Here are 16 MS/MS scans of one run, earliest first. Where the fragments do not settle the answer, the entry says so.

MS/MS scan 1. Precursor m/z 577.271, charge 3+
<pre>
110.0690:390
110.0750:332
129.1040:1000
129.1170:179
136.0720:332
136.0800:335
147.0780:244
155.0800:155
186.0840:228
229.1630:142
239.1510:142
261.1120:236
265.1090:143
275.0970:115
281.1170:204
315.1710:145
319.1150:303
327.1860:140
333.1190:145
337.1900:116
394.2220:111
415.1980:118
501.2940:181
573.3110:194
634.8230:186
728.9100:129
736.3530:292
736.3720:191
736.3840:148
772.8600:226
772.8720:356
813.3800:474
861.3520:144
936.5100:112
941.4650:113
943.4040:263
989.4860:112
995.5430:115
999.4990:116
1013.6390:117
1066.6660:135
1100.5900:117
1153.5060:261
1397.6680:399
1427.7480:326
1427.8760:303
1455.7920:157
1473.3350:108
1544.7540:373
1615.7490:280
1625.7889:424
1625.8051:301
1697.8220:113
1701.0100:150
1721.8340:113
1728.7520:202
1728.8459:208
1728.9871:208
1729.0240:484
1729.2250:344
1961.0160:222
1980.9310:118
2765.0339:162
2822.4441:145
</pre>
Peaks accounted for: y1 +Q (147.0780), y2 +N (261.1120), y11^2 (634.8230), y12 +E (1397.6680), y13 +M[Oxidation] (1544.7540), y13^2 (772.8600), y14 +A (1615.7490), b2 +NA (186.0840), b3 +M[Oxidation] (333.1190), immonium H (110.0690)
Match: NAM[Oxidation]ECALHLEKNVNQ
Confidence: 90%
Competing matches: none found
Modified residues: oxidation on M3; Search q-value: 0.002

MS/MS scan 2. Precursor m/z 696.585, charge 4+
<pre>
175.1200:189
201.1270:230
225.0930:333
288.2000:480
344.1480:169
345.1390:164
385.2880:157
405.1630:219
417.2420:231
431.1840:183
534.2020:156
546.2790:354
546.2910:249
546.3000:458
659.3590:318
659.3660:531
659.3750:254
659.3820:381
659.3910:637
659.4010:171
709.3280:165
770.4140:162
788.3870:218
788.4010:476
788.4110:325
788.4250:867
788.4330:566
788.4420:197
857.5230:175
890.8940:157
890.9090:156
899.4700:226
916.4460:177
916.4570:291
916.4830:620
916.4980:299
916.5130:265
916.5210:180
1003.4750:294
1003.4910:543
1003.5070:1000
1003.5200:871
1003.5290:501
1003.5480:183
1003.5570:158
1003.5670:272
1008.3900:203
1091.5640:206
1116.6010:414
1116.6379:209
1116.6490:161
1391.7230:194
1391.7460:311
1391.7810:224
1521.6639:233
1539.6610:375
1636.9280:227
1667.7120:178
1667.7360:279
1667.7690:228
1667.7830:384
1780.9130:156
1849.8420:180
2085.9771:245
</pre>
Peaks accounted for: y1 +R (175.1200), y2 +L (288.2000), y3 +E (417.2420), y4 +E (546.2910), y5 +L (659.3750), y6 +E (788.4110), y7 +Q (916.4830), y8 +S (1003.5070), y9 +I (1116.6010), b2 +SH (225.0930), b5 +HGD (534.2020), b7^2 +QM[Oxidation] (405.1630), b9 +AQ (1008.3900), b14 (1539.6610), b15 +Q (1667.7120), b16^2 +I (890.9090), y6-H2O (770.4140), y7-NH3 (899.4700), b3-H2O (344.1480), b14-H2O (1521.6639), b17-H2O (1849.8420), internal SQE (345.1390)
Match: SHHGDQM[Oxidation]AQKSQSTQISQELEELR
Confidence: 99%
Competing matches: none found
Modified residues: oxidation on M7; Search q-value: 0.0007

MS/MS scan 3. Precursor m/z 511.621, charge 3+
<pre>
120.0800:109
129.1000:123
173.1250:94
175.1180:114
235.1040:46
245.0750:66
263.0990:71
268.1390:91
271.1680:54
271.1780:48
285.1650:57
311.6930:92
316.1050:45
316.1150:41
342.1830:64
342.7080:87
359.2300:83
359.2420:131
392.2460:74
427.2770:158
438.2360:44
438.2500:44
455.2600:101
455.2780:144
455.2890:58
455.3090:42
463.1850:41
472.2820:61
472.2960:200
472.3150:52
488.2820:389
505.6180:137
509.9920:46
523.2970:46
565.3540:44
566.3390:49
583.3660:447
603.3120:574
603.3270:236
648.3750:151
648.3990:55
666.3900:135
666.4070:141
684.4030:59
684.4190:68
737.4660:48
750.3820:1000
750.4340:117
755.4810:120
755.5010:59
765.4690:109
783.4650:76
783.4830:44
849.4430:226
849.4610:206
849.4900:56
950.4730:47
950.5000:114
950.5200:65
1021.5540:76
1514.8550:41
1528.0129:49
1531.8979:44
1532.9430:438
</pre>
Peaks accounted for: y1 +R (175.1180), y3 +AI (359.2420), y4 +E (488.2820), y5 +D (603.3120), y6 +F (750.3820), y7 +V (849.4430), y8 +T (950.5000), b2 +QR (285.1650), b3 +G (342.1830), b4 +L (455.2780), b5 +K (583.3660), b6 +T (684.4190), b6^2 (342.7080), b7 +V (783.4830), b7^2 (392.2460), b9^2 +FD (523.2970), y2-NH3 (271.1780), b2-NH3 (268.1390), b4-NH3 (438.2500), b5-H2O (565.3540), b5-NH3 (566.3390), b6-H2O (666.4070), b7-H2O (765.4690), a4 (427.2770), a7 (755.4810), prec-H2O^3 (505.6180), internal FD-CO (235.1040), internal DE (245.0750), internal FD (263.0990), internal DEA (316.1150), internal RGLK (455.3090), internal FDEA (463.1850), immonium F (120.0800)
Match: QRGLKTVFDEAIR
Confidence: 99%
Competing matches: none found
Modified residues: none; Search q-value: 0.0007

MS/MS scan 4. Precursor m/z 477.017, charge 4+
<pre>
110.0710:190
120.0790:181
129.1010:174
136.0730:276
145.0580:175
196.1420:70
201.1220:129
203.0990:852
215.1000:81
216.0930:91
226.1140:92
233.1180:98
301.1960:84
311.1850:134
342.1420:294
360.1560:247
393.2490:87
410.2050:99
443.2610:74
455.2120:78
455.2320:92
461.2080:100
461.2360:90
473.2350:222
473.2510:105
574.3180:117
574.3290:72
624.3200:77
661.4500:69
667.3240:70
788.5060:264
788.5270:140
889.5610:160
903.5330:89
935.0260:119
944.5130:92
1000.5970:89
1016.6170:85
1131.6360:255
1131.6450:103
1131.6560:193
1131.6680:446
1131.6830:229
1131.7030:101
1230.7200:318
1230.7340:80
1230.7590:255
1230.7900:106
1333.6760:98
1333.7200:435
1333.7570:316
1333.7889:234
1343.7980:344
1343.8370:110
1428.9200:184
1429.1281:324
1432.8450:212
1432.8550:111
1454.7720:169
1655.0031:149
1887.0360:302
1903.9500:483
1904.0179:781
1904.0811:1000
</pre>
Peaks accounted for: y2 +PS (203.0990), y11 (1333.7570), y12 +V (1432.8450), b2 +SG (145.0580), b4 +SQ (360.1560), b5 +I (473.2350), b12^3 (443.2610), b4-H2O (342.1420), b5-H2O (455.2320), immonium Y (136.0730)
Match: SGSQIVDIDKRKYLVPS
Confidence: 90%
Competing matches: none found
Modified residues: none; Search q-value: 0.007

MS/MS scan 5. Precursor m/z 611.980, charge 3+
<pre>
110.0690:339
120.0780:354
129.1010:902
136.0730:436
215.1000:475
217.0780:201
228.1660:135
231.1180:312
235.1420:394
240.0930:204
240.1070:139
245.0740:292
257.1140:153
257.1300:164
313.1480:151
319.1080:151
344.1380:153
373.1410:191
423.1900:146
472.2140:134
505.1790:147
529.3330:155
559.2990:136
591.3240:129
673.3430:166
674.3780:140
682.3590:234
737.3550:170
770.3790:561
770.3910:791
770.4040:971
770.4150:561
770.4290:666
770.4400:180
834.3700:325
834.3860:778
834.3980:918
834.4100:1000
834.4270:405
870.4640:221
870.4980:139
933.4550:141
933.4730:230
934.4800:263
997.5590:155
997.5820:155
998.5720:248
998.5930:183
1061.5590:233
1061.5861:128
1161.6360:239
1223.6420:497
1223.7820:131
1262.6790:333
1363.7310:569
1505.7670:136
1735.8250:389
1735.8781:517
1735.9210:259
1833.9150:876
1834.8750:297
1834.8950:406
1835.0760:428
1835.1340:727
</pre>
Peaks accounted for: y6 (737.3550), y7 +P (834.3980), y8 +V (933.4730), y9 +K (1061.5590), b2 +VD (215.1000), b3 +E (344.1380), b4 +Q (472.2140), y7-CH4SO (770.4040), y9-CH4SO (997.5590), y12-NH3^2 (673.3430), prec (1833.9150), y8 iso1 (934.4800), prec iso1 (1834.8950)
Match: VDEQTTVKVPMM[Oxidation]NRLG
Confidence: 55%
Competing matches: VDEQTTVKVPM[Oxidation]MNRLG, 35%

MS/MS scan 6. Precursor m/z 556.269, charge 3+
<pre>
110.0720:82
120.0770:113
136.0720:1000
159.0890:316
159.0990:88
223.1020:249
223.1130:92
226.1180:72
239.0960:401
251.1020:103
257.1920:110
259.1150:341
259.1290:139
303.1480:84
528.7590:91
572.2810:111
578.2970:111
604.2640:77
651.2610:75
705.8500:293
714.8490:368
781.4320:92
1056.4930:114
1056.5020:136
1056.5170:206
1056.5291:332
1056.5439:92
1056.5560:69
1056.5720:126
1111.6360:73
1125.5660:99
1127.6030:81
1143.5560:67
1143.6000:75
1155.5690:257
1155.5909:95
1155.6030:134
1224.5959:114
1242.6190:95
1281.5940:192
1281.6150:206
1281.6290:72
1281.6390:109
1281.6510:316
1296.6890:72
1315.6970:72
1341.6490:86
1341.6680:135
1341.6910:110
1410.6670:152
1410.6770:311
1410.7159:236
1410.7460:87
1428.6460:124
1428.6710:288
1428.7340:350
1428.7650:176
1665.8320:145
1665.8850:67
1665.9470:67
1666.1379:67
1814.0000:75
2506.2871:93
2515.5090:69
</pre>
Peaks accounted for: y2 +YG (239.0960), b9 (1056.5170), b9^2 (528.7590), b10 +V (1155.5690), b10^2 (578.2970), b11 +W (1341.6680), b12 +S (1428.6710), b12^2 (714.8490), b2-NH3 (303.1480), b12-H2O (1410.6770), b12-H2O^2 (705.8500), a1 (136.0720), immonium W (159.0890)
Match: YRKFTSASDVWSYG
Confidence: 90%
Competing matches: none found
Modified residues: none; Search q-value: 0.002

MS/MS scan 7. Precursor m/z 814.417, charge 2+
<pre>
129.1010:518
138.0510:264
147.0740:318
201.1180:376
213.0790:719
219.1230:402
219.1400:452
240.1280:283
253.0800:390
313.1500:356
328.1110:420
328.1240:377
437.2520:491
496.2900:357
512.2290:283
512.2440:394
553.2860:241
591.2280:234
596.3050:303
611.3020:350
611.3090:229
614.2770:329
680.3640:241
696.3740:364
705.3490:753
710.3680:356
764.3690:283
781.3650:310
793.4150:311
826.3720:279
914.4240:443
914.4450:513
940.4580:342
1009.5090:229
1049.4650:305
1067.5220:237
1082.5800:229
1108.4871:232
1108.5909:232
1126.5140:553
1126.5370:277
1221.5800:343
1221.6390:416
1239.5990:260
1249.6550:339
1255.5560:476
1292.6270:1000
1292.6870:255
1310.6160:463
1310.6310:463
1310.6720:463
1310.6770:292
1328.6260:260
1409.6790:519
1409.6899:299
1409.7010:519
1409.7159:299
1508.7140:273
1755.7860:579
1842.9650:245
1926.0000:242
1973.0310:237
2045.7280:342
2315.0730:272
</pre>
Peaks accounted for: y2 +VT (219.1400), b5 (512.2440), b9 (914.4240), b11 +PD (1126.5140), b12 +L (1239.5990), b13 +A (1310.6160), b14 +V (1409.6899), b14^2 (705.3490), b15 +V (1508.7140), y2-H2O (201.1180), y7-H2O (696.3740), y13-NH3 (1310.6310), b8-H2O (781.3650), b11-H2O (1108.4871), b12-H2O (1221.5800), b12-H2O^2 (611.3020), b13-H2O (1292.6270), internal PNT (313.1500), internal DPD (328.1110), internal PNTSVD (614.2770)
Match: GKDPNTSVDPDLAVVT
Confidence: 90%
Competing matches: none found
Modified residues: none; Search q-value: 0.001

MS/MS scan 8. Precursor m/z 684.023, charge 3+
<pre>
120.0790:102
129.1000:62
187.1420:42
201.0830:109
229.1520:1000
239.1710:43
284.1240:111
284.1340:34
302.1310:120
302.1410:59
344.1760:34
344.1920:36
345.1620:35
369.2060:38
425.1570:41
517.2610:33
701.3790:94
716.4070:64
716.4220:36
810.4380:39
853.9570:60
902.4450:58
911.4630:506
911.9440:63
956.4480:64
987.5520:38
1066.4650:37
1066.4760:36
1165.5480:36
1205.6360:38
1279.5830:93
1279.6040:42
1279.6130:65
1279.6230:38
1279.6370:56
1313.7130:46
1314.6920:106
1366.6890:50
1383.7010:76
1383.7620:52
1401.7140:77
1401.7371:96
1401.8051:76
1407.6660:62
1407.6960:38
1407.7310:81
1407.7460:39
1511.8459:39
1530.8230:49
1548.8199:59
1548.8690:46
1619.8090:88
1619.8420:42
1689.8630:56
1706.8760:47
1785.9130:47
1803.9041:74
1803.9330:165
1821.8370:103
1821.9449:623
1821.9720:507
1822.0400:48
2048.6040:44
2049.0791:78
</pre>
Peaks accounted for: y2 +PI (229.1520), y3 +D (344.1760), b2 +AE (201.0830), b3 +T (302.1310), b12 (1314.6920), b13 +S (1401.7371), b13^2 (701.3790), b14 +F (1548.8199), b15 +A (1619.8420), b15^2 (810.4380), b16 +S (1706.8760), b16^2 (853.9570), b17 +D (1821.9449), b17^2 (911.4630), b3-H2O (284.1240), b13-H2O (1383.7010), b14-H2O (1530.8230), b16-NH3 (1689.8630), b17-H2O (1803.9041), b17-H2O^2 (902.4450), immonium F (120.0790)
Match: AETIKNVRTATESFASDPI
Confidence: 90%
Competing matches: none found
Modified residues: none; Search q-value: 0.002

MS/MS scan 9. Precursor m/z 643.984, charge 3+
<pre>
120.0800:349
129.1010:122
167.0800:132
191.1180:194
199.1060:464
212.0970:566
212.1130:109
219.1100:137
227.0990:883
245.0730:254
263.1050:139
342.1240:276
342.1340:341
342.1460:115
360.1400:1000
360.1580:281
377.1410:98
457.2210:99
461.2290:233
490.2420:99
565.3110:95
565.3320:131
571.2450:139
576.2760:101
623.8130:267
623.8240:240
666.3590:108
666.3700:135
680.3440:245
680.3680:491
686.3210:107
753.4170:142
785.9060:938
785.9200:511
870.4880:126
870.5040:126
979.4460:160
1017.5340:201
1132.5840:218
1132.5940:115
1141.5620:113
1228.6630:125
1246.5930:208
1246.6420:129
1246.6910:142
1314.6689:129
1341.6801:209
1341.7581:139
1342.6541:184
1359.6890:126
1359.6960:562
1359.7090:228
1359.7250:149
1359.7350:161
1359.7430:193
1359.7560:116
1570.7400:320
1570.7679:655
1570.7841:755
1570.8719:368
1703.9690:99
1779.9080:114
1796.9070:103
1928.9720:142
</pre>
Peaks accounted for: y3 +PED (360.1400), y5 +PN (571.2450), b2 +AF (219.1100), b8 (870.4880), b9 +F (1017.5340), b10 +D (1132.5840), b11 +N (1246.6420), b11^2 (623.8130), b12 +L (1359.7090), b12^2 (680.3680), b14 +PN (1570.7841), b14^2 (785.9060), b16 +PE (1796.9070), y2-H2O (245.0730), y3-H2O (342.1340), b5-H2O (565.3320), b7-H2O (753.4170), b12-H2O (1341.6801), b12-NH3 (1342.6541), b16-NH3 (1779.9080), a2 (191.1180), internal PE-CO (199.1060), internal PE (227.0990), internal FD (263.1050), internal FDN (377.1410), immonium F (120.0800)
Match: AFVKHSTVFDNLPNPED
Confidence: 99%
Competing matches: none found
Modified residues: none; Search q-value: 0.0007

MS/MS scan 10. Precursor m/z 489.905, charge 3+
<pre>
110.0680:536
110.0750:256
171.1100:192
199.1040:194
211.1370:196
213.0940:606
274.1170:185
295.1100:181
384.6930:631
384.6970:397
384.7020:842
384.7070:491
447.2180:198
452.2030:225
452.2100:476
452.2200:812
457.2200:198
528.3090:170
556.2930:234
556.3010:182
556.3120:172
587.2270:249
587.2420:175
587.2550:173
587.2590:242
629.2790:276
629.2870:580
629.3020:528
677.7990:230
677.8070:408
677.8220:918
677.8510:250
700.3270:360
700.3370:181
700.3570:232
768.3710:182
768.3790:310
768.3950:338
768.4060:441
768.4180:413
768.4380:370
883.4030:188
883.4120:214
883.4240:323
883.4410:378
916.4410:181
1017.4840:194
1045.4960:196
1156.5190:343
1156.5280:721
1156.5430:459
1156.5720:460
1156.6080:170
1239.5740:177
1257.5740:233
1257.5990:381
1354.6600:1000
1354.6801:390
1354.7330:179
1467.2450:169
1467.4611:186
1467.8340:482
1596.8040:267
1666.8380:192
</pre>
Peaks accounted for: y2 +HG (213.0940), y6 (768.3950), y6^2 (384.6970), y7 +D (883.4120), y9 +SW (1156.5280), y10 +T (1257.5740), y10^2 (629.2870), y11^2 +P (677.8220), y11^3 (452.2100), b2 +LP (211.1370), b6 (700.3270), b9 +WRN (1156.5430), y10-H2O (1239.5740), internal WRNV (556.2930), internal PTSWD (587.2420)
Match: LPTSWDWRNVHG
Confidence: 99%
Competing matches: none found
Modified residues: none; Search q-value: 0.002

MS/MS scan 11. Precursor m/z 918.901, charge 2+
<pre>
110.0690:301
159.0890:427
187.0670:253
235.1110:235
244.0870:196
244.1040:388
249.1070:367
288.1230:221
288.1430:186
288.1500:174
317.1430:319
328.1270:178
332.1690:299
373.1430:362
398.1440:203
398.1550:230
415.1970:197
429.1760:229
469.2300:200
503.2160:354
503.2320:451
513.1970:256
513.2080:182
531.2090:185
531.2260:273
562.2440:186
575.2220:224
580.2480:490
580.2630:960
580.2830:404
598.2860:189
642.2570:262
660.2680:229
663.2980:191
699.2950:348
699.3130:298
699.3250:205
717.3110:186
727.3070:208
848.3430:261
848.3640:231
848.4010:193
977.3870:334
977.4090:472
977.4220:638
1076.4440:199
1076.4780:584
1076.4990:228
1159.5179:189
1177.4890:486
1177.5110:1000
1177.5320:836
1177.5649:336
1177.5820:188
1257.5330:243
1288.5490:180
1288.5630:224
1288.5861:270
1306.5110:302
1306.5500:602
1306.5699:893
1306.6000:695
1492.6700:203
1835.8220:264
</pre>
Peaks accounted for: y2 +TE (249.1070), y5 +PAY (580.2630), y6 +H (717.3110), y7 +M (848.3640), y8 +E (977.4090), y9 +V (1076.4780), y10 +T (1177.5110), y11 +E (1306.5699), y12 +W (1492.6700), b3 +TGE (288.1230), b5 +GW (531.2260), b6 +E (660.2680), b11 (1257.5330), y5-H2O (562.2440), y6-H2O (699.3130), y10-H2O (1159.5179), y11-H2O (1288.5490), b5-H2O (513.2080), b6-H2O (642.2570), a5 (503.2320), internal EMH (398.1550), immonium H (110.0690), immonium W (159.0890)
Match: TGEGWETVEMHPAYTE
Confidence: 99%
Competing matches: none found
Modified residues: none; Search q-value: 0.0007

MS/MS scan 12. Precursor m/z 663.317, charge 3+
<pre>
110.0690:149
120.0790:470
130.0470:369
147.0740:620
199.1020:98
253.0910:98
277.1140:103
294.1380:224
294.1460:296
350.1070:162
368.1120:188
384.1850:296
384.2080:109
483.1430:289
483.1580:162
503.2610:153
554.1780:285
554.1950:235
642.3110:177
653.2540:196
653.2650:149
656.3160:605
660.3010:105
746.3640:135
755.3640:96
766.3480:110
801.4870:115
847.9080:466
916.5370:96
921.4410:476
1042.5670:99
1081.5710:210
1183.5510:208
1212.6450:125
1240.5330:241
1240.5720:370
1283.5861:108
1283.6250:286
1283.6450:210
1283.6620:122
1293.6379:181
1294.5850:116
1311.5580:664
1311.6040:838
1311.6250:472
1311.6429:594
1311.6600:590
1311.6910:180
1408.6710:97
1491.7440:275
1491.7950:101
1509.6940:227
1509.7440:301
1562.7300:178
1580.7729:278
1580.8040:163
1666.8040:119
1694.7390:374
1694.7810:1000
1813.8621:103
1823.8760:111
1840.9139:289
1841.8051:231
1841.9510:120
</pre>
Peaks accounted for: y1 +Q (147.0740), y2 +F (294.1460), b3 +DDH (368.1120), b4 +D (483.1430), b5 +A (554.1780), b6 +V (653.2540), b7 +L (766.3480), b10 +RFN (1183.5510), b11 +G (1240.5720), b12 +A (1311.6040), b12^2 (656.3160), b13 +P (1408.6710), b14 +T (1509.6940), b14^2 (755.3640), b15 +A (1580.7729), b16 +N (1694.7810), b16^2 (847.9080), b17 +F (1841.8051), b17^2 (921.4410), y1-NH3 (130.0470), y2-NH3 (277.1140), y6-NH3 (660.3010), b3-H2O (350.1070), b12-H2O (1293.6379), b12-NH3 (1294.5850), b14-H2O (1491.7440), b14-H2O^2 (746.3640), b15-H2O (1562.7300), b17-H2O (1823.8760), a12 (1283.6250), a16 (1666.8040), a17 (1813.8621), internal DH (253.0910), internal PTAN (384.1850), immonium H (110.0690), immonium F (120.0790)
Match: DDHDAVLRFNGAPTANFQ
Confidence: 99%
Competing matches: none found
Modified residues: none; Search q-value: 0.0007

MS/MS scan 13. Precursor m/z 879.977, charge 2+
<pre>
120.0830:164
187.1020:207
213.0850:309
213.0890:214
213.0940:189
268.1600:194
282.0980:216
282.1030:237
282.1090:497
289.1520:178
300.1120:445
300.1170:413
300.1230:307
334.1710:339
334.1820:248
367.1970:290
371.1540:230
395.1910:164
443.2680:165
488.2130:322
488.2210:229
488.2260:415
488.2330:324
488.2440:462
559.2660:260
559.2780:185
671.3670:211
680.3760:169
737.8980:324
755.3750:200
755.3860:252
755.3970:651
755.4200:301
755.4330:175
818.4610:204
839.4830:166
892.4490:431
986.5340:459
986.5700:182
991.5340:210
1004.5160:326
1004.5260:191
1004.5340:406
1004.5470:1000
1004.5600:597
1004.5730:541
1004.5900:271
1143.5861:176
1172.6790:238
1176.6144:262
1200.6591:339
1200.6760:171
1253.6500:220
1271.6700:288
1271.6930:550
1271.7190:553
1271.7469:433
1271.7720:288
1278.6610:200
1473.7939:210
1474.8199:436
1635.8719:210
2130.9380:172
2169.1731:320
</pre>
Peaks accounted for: y5 (488.2330), y6 +A (559.2780), y8 +PV (755.3970), b2 +SV (187.1020), b3 +F (334.1710), b9 (1004.5470), b11 +PV (1200.6591), b12 +A (1271.6930), b9-H2O (986.5340), b12-H2O (1253.6500), a11 (1172.6790), internal PVA (268.1600), internal PDS-H2O (282.1090), internal PDS (300.1170), internal APDS (371.1540), immonium F (120.0830)
Match: SVFVETNKVPVAPDSIG
Confidence: 90%
Competing matches: none found
Modified residues: none; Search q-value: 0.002

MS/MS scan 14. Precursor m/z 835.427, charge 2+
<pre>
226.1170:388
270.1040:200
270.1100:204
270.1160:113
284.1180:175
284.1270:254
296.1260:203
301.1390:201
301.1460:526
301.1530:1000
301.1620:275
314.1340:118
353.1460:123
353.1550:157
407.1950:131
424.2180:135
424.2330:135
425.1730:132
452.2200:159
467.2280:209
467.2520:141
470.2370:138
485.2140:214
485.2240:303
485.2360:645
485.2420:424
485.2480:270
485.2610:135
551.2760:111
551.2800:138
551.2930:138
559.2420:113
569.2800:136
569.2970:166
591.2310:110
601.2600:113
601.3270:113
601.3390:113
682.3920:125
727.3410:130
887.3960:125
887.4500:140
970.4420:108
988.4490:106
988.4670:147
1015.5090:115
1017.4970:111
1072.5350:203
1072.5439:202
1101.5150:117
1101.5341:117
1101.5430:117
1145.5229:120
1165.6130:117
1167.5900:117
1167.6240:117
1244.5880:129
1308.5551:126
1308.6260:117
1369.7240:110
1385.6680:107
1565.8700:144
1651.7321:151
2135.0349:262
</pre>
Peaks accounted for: y3 +PQG (301.1530), y5 +PS (485.2360), y9 (887.3960), y10 +T (988.4670), y11 +I (1101.5430), b3 +GPD (270.1100), b5 +TV (470.2370), b6 +V (569.2970), b7 +I (682.3920), b11 (1072.5350), b14 +LPS (1369.7240), y3-NH3 (284.1270), y5-H2O (467.2280), y10-H2O (970.4420), b4-H2O (353.1460), b5-H2O (452.2200), b6-H2O (551.2800), b12-H2O (1167.5900), internal PDT-H2O (296.1260), internal PDT (314.1340)
Match: GPDTVVITSSDLPSPQG
Confidence: 99%
Competing matches: none found
Modified residues: none; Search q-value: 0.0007

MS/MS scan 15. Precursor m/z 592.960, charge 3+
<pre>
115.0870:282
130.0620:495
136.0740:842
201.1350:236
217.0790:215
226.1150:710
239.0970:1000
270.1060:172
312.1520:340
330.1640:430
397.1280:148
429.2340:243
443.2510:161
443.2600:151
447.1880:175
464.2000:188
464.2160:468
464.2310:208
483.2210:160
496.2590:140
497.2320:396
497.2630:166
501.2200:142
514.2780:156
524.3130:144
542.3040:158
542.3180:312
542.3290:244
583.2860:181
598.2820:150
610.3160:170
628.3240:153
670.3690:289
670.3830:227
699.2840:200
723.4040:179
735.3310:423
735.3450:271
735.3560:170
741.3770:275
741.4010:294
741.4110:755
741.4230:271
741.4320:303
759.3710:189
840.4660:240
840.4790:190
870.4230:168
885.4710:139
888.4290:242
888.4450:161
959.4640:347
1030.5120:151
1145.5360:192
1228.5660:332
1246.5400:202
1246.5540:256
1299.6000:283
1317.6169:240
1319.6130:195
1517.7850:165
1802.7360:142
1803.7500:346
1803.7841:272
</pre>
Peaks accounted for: y2 +YG (239.0970), y4 +PQ (464.2160), y7 +PSS (735.3310), b3 +LSE (330.1640), b4 +L (443.2510), b5 +V (542.3180), b6 +Q (670.3830), b7 +A (741.4110), b8 +V (840.4790), y4-NH3 (447.1880), y13-NH3 (1317.6169), b3-H2O (312.1520), b5-H2O (524.3130), b7-H2O (723.4040), internal SELV (429.2340), internal PSSPQ (497.2320), immonium Y (136.0740)
Match: LSELVQAVSDPSSPQYG
Confidence: 99%
Competing matches: none found
Modified residues: none; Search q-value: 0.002

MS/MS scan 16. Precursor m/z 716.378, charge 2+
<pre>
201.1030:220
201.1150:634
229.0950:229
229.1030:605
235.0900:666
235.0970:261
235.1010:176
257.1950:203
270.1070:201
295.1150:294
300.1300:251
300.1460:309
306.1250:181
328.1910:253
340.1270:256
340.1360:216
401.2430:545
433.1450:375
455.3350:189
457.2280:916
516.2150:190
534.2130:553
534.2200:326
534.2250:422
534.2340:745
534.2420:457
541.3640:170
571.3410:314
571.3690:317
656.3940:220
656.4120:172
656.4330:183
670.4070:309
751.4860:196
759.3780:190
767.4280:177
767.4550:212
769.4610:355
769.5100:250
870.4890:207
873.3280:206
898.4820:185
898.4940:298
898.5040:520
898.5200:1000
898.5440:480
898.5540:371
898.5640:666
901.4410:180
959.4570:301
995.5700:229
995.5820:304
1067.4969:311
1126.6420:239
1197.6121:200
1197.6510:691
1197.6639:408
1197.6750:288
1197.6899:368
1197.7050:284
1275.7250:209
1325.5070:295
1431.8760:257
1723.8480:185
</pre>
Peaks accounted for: y2 +SE (235.0900), y3 +A (306.1250), y5 +PM (534.2250), b3 +DIV (328.1910), b6 +KTV (656.3940), b7 +I (769.4610), b8 +E (898.5200), b9 +P (995.5820), b10 +M (1126.6420), b11 +A (1197.6510), y5-H2O (516.2150), b7-H2O (751.4860)
Match: DIVKTVIEPMASE
Confidence: 99%
Competing matches: none found
Modified residues: none; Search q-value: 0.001

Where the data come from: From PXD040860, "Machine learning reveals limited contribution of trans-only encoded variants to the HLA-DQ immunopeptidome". This sample is of Homo sapiens origin. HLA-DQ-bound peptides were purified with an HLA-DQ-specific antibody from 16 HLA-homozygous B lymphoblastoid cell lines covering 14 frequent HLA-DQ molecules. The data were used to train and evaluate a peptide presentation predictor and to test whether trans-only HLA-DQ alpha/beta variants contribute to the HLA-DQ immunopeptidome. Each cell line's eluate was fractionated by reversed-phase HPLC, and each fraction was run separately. Sample conditions: run type: fraction series; strain: IHW09060; material: HLA-homozygous B lymphoblastoid cells; medium: RPMI with 15% fetal bovine serum and sodium pyruvate; extract: HLA-DQ-bound peptides (SPVL3 antibody affinity eluate); fraction: RP-HPLC fraction 21. These peptides were analyzed without prior protease digestion. Tandem mass spectra were obtained on TripleTOF 5600.